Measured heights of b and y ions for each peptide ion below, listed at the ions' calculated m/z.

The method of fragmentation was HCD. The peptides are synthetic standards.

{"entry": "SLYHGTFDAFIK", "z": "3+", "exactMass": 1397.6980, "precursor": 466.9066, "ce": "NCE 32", "masses": [147.113, 201.123, 239.655, 251.126, 260.197, 330.161, 407.265, 461.209, 478.302, 501.246, 518.267, 593.329, 599.798, 656.340, 659.315, 740.398, 806.383, 841.445, 898.467, 921.410, 992.447, 1035.526], "heights": [74, 31, 1, 1, 61, 1, 37, 2, 60, 7, 100, 49, 35, 5, 18, 17, 2, 11, 93, 14, 6, 6], "assignment": ["y1", "b2", "y4 2+", "b4 2+", "y2", "b6 2+", "y3", "b8 2+", "y4", "b4", "y9 2+", "y5", "y10 2+", "y11 2+", "b6", "y6", "b7", "y7", "y8", "b8", "b9", "y9"]}

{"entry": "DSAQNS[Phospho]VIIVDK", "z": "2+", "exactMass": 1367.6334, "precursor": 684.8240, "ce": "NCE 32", "masses": [147.113, 203.066, 262.140, 274.103, 361.208, 402.162, 474.292, 484.247, 516.205, 548.276, 583.794, 587.376, 627.310, 686.445, 853.443, 967.486], "heights": [40, 19, 100, 6, 89, 7, 74, 3, 4, 7, 5, 35, 6, 8, 13, 18], "assignment": ["y1", "b2", "y2", "b3", "y3", "b4", "y4", "y8 2+", "b5", "y9 2+", "y10 2+", "y5", "y11 2+", "y6", "y7", "y8"]}

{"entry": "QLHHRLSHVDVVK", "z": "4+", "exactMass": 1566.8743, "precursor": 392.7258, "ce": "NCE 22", "masses": [147.113, 246.181, 280.176, 345.250, 351.545, 379.209, 397.232, 408.551, 442.918, 460.277, 480.613, 505.276, 559.345, 595.344, 612.323, 661.857], "heights": [54, 18, 43, 21, 18, 7, 79, 7, 100, 96, 43, 39, 21, 7, 18, 25], "assignment": ["y1", "y2", "y5 2+", "y3", "y9 3+", "b3", "y10 3+", "b10 3+", "y11 3+", "y4", "y12 3+", "b8 2+", "y5", "y10 2+", "b10 2+", "b11 2+"]}